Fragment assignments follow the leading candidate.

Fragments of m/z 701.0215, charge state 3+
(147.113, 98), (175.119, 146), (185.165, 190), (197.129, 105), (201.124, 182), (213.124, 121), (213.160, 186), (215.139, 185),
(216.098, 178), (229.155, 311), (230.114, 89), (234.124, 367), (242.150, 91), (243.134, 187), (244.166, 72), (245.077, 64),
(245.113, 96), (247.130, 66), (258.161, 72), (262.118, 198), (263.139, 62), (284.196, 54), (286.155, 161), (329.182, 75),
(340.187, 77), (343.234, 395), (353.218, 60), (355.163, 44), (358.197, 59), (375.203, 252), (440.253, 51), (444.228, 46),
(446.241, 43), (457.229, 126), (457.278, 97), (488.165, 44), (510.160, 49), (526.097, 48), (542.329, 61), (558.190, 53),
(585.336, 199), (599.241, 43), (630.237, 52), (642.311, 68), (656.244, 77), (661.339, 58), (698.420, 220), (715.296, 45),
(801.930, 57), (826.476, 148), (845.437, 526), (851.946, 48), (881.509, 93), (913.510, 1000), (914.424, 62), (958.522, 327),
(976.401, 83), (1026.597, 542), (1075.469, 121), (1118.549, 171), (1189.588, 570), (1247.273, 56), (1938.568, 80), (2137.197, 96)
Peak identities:
y1 +K 147.113
y3 +PV 343.234
y4 +N 457.278
y5 +Q 585.336
y6 +I 698.420
y7 +Q 826.476
y8 +S 913.510
y9 +I 1026.597
b2 +NF 262.118
b3 +L 375.203
b4 +A 446.241
b9 976.401
b10 +V 1075.469
y2-NH3 229.155
y4-NH3 440.253
a2 234.124
internal-VI-CO 185.165
internal-PV 197.129
internal-IS 201.124
internal-VI 213.160
internal-SQ 216.098
internal-QI 242.150
internal-ED 245.077
internal-ISQ 329.182
Peptide: NFLAGEDDNVISQIQNPVK, 99%
Calculated mass: 2100.0487 Da | Explained intensity: 54% | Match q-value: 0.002 | Measured neutral mass: 2100.043 Da

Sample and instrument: The peptides result from digestion with trypsin. Data were collected on Q Exactive.